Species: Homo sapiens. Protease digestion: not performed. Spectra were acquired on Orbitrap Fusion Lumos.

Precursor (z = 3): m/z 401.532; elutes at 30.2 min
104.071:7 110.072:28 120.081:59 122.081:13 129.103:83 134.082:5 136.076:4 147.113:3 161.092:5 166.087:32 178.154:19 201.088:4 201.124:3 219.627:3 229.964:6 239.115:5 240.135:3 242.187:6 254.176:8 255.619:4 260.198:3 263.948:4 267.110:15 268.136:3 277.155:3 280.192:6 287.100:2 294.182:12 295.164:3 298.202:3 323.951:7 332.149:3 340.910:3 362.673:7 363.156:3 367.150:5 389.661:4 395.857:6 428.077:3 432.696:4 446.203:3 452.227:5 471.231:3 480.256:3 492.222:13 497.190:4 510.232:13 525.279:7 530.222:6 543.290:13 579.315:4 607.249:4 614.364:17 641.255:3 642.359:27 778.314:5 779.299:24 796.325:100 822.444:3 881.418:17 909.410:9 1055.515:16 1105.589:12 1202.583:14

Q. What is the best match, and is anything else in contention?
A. HEKDNGDIKF [secure, 99%]

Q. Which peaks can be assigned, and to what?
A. 796.325 -> b7; 120.081 -> Imm-F; 166.087 -> y1; 110.072 -> Imm-H; 779.299 -> b7-NH3; 881.418 -> a8; 267.110 -> b2; 1202.583 -> precursor; 510.232 -> b4; 492.222 -> b4-H2O; 294.182 -> y2; 909.410 -> b8; 242.187 -> IK internal; 395.857 -> precursor-NH3^3; 239.115 -> a2; 778.314 -> b7-H2O; 607.249 -> b5-NH3; 255.619 -> b4^2; 579.315 -> y5; 389.661 -> b7-H2O^2; 446.203 -> b8-H2O^2; 332.149 -> b6-H2O^2; 277.155 -> y2-NH3; 287.100 -> DNG internal

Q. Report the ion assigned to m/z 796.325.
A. The ion at m/z 796.325 is b7, corresponding to the first 7 residues (HEKDNGD), charge 1+.

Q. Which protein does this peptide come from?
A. Signal peptidase complex catalytic subunit SEC11C (SEC11C, Q9BY50), residues 114 to 123.

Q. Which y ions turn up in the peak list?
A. y1, y2 and y5.